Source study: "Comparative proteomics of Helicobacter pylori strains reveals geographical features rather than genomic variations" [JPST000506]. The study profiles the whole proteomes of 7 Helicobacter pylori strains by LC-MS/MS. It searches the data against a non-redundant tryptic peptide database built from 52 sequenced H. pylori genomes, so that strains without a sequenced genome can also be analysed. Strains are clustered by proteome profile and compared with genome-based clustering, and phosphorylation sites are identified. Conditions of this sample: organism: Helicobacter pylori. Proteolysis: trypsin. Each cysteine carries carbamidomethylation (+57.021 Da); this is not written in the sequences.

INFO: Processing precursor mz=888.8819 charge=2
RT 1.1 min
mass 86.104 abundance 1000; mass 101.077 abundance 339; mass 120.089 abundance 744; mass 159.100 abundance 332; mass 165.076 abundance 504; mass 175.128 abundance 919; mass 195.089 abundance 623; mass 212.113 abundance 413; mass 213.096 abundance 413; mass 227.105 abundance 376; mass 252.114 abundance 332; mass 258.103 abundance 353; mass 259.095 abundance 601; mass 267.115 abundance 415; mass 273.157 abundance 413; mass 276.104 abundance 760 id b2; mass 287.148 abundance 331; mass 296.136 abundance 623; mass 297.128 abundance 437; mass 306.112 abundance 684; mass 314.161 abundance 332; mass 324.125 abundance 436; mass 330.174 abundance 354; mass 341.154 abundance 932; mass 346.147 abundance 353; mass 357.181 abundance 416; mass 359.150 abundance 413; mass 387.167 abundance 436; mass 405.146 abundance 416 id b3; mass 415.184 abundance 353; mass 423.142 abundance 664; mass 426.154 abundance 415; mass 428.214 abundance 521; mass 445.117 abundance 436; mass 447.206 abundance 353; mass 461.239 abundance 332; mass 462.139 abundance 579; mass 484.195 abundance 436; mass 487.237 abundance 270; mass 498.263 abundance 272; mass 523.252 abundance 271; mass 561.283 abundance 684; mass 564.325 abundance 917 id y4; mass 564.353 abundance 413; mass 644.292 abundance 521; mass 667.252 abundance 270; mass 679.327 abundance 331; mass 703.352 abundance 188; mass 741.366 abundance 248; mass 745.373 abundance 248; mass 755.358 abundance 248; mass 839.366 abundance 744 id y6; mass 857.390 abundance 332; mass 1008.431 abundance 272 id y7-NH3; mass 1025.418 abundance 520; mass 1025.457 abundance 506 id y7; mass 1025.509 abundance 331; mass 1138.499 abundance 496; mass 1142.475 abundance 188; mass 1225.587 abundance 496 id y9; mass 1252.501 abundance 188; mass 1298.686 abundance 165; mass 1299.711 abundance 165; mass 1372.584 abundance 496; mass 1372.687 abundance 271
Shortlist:
* M[Oxidation]QEFSLWCDFIER (confidence 0.90)
Elemental formula: C79H113N19O24S2 | Calculated mass: 1775.7647 Da | Backbone bonds with an ion: 6 of 12 | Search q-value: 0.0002 | Protein: Transaldolase (tal, P56108) | Species: Helicobacter pylori | Stretches of unproven order: M1-Q2, S5-L6, C8-D9, F10-R13